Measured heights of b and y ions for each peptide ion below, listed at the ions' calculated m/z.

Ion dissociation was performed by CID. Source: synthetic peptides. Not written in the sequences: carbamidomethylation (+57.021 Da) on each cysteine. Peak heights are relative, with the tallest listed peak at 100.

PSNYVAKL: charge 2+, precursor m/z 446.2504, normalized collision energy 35
1. 132.102;11 y1
2. 185.092;25 b2
3. 260.197;46 y2
4. 297.186;3 y5^2+
5. 299.135;22 b3
6. 331.234;42 y3
7. 354.208;2 y6^2+
8. 380.703;33 b7^2+
9. 397.724;4 y7^2+
10. 430.302;44 y4
11. 462.198;31 b4
12. 561.267;42 b5
13. 593.366;31 y5
14. 632.304;100 b6
15. 707.409;86 y6
16. 760.399;38 b7
17. 794.441;63 y7

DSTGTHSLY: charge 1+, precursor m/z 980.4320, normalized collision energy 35
1. 519.256;16 y4
2. 599.242;31 b6
3. 620.304;3 y5
4. 677.325;7 y6
5. 686.274;57 b7
6. 778.373;12 y7
7. 799.358;100 b8
8. 865.405;32 y8

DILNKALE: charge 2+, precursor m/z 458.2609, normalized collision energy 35
1. 148.060;16 y1
2. 229.118;38 b2
3. 261.145;10 y2
4. 332.182;1 y3
5. 342.202;11 b3
6. 344.205;5 y6^2+
7. 384.734;5 b7^2+
8. 400.747;3 y7^2+
9. 574.320;27 y5
10. 584.340;3 b5
11. 655.377;12 b6
12. 687.404;100 y6
13. 768.461;46 b7